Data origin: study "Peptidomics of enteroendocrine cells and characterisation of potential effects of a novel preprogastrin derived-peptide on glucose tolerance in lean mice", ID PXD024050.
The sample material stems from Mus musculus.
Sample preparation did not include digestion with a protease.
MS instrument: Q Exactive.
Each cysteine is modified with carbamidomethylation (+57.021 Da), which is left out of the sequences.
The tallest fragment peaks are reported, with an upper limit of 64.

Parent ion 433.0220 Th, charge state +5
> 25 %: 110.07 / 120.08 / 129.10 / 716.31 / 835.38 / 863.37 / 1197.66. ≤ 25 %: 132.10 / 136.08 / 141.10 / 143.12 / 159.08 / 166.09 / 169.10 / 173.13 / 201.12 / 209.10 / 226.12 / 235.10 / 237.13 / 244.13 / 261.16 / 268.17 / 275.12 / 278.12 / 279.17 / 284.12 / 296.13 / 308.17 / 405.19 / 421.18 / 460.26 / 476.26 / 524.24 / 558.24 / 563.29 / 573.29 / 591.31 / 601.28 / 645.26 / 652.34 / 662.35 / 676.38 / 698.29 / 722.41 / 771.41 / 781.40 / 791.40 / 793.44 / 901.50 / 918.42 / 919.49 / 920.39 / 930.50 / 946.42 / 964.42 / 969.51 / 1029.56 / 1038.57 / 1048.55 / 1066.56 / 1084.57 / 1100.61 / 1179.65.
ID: ASHHPADFTPAVHASLDKFL (0.50) or ASHHPADFTPAVHASLDKFI (0.50)
Measured neutral mass: 2160.074 Da
Ion assignments, taking the likeliest candidate: {"y1": 132.10, "y2": 279.17, "y6": 722.41, "y7": 793.44, "y8": 930.50, "y9": 1029.56, "y10": 1100.61, "y11": 1197.66, "b2": 159.08, "b3": 296.13, "b6": 601.28, "b7": 716.31, "b8": 863.37, "b9": 964.42, "y11-H2O": 1179.65, "b3-H2O": 278.12, "b7-H2O": 698.29, "b9-H2O": 946.42, "a8": 835.38, "int PA-CO": 141.10, "int PA": 169.10, "int SL-CO": 173.13, "int SL": 201.12, "int HA": 209.10, "int VH": 237.13, "int DK": 244.13, "int PAV": 268.17, "int HH": 275.12, "int PAD": 284.12, "int AVH": 308.17, "int HPAD": 421.18, "int PAVHA": 476.26, "int PAVHAS": 563.29, "Imm-H": 110.07, "Imm-F": 120.08}